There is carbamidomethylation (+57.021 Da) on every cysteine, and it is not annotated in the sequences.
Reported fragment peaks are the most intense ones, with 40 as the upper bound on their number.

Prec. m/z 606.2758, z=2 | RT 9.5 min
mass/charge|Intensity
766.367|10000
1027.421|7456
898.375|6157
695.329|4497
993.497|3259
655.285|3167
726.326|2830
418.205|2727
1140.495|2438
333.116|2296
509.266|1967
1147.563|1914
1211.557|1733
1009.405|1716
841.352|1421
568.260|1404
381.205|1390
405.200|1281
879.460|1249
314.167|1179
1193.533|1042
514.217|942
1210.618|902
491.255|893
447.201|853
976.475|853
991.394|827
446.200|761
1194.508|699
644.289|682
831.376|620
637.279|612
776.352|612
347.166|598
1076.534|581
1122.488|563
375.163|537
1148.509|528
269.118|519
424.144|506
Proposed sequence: AM[+15.9949]NIAGEQYAK
Confidence: 90%
PTMs: oxidation on M2 | Formula: C51H82N14O18S | Calculated mass: 1210.5652 Da | Error: -23.2 ppm | Intensity explained: 44% | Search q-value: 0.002 | Neutral mass: 1210.537 Da | Residues the ladder does not order: A1-M2, G6-E7, Y9-K11
Matched peaks: 333.12: b3, 381.21: y3, 418.21: a4, 446.20: b4, 491.26: y4-H2O, 509.27: y4, 695.33: y6, 766.37: y7, 831.38: b8, 879.46: y8, 976.48: y9-NH3, 993.50: y9, 1076.53: y10-CH4SO, 1211.56: p

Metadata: Protein cleavage by trypsin.